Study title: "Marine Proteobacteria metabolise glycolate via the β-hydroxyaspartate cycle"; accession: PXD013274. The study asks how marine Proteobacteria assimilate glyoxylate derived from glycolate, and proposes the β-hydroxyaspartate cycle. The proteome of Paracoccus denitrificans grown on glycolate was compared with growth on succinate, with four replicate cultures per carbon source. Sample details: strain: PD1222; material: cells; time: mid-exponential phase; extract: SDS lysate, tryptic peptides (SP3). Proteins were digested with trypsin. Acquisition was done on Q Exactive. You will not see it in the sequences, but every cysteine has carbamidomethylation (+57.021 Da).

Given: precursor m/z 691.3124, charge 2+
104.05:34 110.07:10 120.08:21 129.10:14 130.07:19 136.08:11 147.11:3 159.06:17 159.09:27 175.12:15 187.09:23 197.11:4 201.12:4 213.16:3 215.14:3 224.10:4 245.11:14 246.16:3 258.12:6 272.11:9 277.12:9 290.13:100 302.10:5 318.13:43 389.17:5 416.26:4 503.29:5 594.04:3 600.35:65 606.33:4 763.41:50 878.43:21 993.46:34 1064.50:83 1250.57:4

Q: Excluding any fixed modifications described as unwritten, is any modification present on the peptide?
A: Negative.

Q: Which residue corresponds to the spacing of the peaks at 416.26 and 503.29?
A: The gap equals 87.03 and corresponds to serine (S), which has a residue mass of 87.03.

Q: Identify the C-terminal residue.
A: Arginine, symbol R.

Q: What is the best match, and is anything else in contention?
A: MWADDYPSGLAR
Conf.: 99%
Next best: -

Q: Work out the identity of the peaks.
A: 175.12 -> y1; 246.16 -> y2; 416.26 -> y4; 503.29 -> y5; 600.35 -> y6; 763.41 -> y7; 878.43 -> y8; 993.46 -> y9; 1064.50 -> y10; 1250.57 -> y11; 318.13 -> b2; 389.17 -> b3; 290.13 -> a2; 258.12 -> internal WA; 302.10 -> internal ADD; 104.05 -> immonium M; 136.08 -> immonium Y; 159.09 -> immonium W

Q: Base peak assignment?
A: The ion a2 gives the peak at m/z 290.13; it corresponds to the first 2 residues (MW), charge 1+, minus CO.

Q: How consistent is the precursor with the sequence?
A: The calculated m/z equals 691.3139; accordingly, the error equals -2.2 ppm.

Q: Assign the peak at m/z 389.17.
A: The ion b3 gives the peak at m/z 389.17; it corresponds to the first 3 residues (MWA), charge 1+.